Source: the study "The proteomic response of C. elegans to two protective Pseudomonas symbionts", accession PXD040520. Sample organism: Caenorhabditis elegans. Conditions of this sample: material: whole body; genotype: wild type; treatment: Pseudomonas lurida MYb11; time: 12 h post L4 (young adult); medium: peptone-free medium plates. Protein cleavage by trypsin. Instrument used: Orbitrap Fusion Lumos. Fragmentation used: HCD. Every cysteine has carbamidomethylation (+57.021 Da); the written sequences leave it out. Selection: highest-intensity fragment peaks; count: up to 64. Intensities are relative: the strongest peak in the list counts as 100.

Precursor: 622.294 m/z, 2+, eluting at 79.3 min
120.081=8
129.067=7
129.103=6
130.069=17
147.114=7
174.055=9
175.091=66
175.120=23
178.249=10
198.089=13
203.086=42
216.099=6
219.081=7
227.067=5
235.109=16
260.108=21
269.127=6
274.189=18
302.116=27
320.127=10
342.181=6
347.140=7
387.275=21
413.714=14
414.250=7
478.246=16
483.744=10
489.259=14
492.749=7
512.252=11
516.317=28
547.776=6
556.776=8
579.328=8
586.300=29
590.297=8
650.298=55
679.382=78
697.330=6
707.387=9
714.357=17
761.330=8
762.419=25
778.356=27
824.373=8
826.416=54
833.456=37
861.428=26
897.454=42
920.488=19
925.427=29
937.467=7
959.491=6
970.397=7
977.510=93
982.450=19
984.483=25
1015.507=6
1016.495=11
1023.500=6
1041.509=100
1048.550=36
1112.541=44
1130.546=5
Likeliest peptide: MAGSAM[+15.9949]YELVR
Assignment confidence: 99%
Mods: oxidation on M6
Monoisotopic mass: 1242.5737 Da
Matched intensity: 67%
Bond coverage: 10 of 10
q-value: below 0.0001
Measured neutral mass: 1242.573 Da
Residues the ladder does not order: none
Peaks accounted for: 175.120 = y(1) | 274.189 = y(2) | 387.275 = y(3) | 516.317 = y(4) | 679.382 = y(5) | 826.416 = y(6) | 413.714 = y(6)++ | 897.454 = y(7) | 984.483 = y(8) | 492.749 = y(8)++ | 1041.509 = y(9) | 1112.541 = y(10) | 556.776 = y(10)++ | 203.086 = b(2) | 260.108 = b(3) | 347.140 = b(4) | 970.397 = b(9) | 762.419 = y(6)-CH4SO | 833.456 = y(7)-CH4SO | 920.488 = y(8)-CH4SO | 483.744 = y(8)-H2O++ | 977.510 = y(9)-CH4SO | 1023.500 = y(9)-H2O | 512.252 = y(9)-H2O++ | 1048.550 = y(10)-CH4SO | 547.776 = y(10)-H2O++ | 175.091 = a(2) | 590.297 = precursor-CH4SO++ | 129.067 = internal-AG | 198.089 = internal-AGS-H2O | 216.099 = internal-AGS | 219.081 = internal-AM[+15.9949]